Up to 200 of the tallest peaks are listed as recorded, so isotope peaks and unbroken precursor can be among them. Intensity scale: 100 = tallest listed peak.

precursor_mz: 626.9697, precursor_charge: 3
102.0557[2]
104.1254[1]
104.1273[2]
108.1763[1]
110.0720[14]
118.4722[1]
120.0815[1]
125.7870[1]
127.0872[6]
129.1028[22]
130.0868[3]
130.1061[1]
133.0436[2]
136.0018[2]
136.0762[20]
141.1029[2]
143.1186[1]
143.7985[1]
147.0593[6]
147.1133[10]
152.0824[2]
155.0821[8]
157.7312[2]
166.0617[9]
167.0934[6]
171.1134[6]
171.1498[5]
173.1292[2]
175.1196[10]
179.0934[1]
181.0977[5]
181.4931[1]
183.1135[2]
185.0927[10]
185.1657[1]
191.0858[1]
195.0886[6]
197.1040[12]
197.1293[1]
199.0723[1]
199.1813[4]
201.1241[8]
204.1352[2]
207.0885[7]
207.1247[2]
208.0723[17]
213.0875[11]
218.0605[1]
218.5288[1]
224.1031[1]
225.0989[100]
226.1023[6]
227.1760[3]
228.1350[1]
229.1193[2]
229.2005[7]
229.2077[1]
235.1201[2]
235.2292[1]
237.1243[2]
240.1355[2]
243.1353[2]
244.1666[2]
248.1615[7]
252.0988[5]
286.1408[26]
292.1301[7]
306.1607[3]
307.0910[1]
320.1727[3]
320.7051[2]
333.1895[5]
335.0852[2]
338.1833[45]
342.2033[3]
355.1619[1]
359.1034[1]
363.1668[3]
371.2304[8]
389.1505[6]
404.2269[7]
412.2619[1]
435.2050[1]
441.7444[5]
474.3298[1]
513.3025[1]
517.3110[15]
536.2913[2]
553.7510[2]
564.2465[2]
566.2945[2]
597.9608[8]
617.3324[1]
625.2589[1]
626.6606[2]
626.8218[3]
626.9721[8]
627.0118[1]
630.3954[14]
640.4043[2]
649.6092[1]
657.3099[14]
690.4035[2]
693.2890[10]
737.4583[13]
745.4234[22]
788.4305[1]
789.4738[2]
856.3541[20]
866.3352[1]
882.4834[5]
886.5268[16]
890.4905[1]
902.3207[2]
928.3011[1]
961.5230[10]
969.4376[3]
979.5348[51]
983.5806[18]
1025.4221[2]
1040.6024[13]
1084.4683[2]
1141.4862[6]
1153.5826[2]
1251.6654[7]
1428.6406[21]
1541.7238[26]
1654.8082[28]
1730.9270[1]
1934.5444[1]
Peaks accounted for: 175.1196 = y1, 333.1895 = y3, 404.2269 = y4, 517.3110 = y5, 630.3954 = y6, 745.4234 = y7, 882.4834 = y8, 441.7444 = y8^2, 979.5348 = y9, 1153.5826 = y10, 657.3099 = y11^2, 1428.6406 = y12, 1541.7238 = y13, 1654.8082 = y14, 597.9608 = y15^3, 225.0989 = b2, 338.1833 = b3, 566.2945 = b5, 625.2589 = b10^2, 961.5230 = y9-18, 207.0885 = b2-18, 320.1727 = b3-18, 197.1040 = a2, 626.9721 = parent^3, 199.1813 = internal LL-28, 201.1241 = internal LD-28, 207.1247 = internal PH-28, 227.1760 = internal LL, 229.1193 = internal LD, 235.1201 = internal PH, 307.0910 = internal C(cam)C(pam)-28, 335.0852 = internal C(cam)C(pam), 342.2033 = internal LLD, 389.1505 = internal LDC(cam), 110.0720 = Imm-H, 133.0436 = Imm-C(cam), 226.1023 = b2 isotope
Match: SHLLDC(cam)C(pam)PHDILAGTR
Chance of being right: 0.90
Precursor error: -0.2 ppm
Share of listed intensity explained: 54%
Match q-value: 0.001
Protein: Putative RNA-binding protein Luc7-like 1 (Luc7l, Q9CYI4)
Protein positions: 38-53
Taxon: Mus musculus
Neutral mass: 1877.887 Da
Stretches of unproven order: G14-T15

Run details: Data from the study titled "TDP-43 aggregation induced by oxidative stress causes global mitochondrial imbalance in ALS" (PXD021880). Species sampled: Mus musculus. The protein sample was treated with trypsin for digestion. Mass spectrometer: Q Exactive HF. Note that fragments of known charge are reported as if singly charged.